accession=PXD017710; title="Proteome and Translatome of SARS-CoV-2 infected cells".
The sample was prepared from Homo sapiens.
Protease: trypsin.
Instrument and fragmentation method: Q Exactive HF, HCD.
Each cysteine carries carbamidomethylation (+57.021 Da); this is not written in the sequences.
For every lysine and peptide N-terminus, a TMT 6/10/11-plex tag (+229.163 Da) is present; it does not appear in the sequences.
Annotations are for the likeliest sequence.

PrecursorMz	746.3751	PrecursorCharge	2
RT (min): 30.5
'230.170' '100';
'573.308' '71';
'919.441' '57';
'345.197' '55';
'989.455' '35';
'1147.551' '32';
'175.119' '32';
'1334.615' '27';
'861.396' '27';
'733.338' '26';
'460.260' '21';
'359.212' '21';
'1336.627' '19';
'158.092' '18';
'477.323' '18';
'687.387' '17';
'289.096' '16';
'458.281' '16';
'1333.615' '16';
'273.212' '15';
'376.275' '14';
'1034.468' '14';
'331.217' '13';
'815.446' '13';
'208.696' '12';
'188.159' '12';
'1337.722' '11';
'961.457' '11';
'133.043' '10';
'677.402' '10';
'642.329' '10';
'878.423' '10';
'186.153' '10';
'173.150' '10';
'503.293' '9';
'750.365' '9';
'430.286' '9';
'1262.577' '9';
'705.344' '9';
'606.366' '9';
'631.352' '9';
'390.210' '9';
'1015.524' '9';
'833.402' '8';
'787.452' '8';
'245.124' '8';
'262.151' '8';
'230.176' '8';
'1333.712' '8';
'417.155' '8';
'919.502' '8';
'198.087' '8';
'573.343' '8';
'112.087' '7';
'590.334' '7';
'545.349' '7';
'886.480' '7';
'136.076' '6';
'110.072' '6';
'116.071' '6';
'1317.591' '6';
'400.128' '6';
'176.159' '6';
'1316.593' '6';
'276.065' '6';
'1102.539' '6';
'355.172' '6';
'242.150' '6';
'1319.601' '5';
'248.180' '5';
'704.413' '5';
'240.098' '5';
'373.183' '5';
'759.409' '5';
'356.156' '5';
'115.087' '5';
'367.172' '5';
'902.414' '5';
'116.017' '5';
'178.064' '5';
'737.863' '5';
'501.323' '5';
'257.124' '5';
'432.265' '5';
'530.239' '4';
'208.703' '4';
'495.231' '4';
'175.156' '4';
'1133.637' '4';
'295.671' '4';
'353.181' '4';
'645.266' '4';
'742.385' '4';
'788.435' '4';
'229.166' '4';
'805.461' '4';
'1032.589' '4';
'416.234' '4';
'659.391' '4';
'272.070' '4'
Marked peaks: {"R-NH3 immonium": 112.09, "C(cam) immonium": 133.04, "y1-NH3": 158.09, "y1": 175.12, "cleaved tag": 230.17, "y2-NH3": 245.12, "y2": 262.15, "b1": 345.20, "y3-NH3": 373.18, "y3": 390.21, "int(CQQ)": 417.16, "a2": 430.29, "b2": 458.28, "y4": 503.29, "int(CQQL)": 530.24, "b3": 573.31, "y5": 631.35, "a4": 705.34, "b4": 733.34, "precursor-NH3^2+": 737.86, "y6-NH3": 742.39, "y6": 759.41, "a5": 833.40, "b5": 861.40, "y7-NH3": 902.41, "y7": 919.44, "a6": 961.46, "b6": 989.46, "y8": 1034.47, "b7": 1102.54, "y9": 1147.55}
Likeliest peptide: DLDCQQLQSR, probability 99%
Mods: only the fixed ones; Mass error: +0.4 ppm; Intensity explained: 52%; Backbone bonds with an ion: 9 of 9; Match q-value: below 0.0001; From protein: Early endosome antigen 1 (EEA1, Q15075); Order taken from the database: none
Probable second peptide in the scan: ETLNQAETK, charge 2, m/z 746.43; its peaks: y1 376.28, b2 460.26, y2 477.32, b3 573.34, y3 606.37, y4 677.40, b4 687.39, y5 805.46, b5 815.45, b6 886.48, y6 919.50, b7 1015.52, y7 1032.59, y8 1133.64